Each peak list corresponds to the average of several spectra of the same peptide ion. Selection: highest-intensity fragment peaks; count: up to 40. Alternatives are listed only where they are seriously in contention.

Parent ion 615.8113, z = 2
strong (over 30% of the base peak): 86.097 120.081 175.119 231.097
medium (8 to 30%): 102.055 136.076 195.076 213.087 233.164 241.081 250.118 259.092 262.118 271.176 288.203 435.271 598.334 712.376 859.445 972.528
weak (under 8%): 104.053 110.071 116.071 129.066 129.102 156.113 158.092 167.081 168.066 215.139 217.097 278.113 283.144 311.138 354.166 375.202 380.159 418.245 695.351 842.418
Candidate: EELFNYFIR
Estimated probability: 99%
Calculated monoisotopic mass: 1229.6081 Da; Bond coverage: 7 of 8; Residues whose order the peaks leave open: none
Fragment assignments: 86.097 [L/I immonium], 102.055 [a1], 120.081 [F immonium], 136.076 [Y immonium], 158.092 [y1-NH3], 175.119 [y1], 231.097 [a2], 241.081 [b2-H2O], 250.118 [NY-CO internal], 259.092 [b2], 262.118 [FN internal], 271.176 [y2-NH3], 278.113 [NY internal], 283.144 [YF-CO internal], 288.203 [y2], 311.138 [YF internal], 354.166 [b3-H2O], 375.202 [LFN internal], 418.245 [y3-NH3], 435.271 [y3], 598.334 [y4], 695.351 [y5-NH3], 712.376 [y5], 842.418 [y6-NH3], 859.445 [y6], 972.528 [y7]

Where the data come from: Sample: Escherichia coli. For these spectra the fragmentation method was HCD.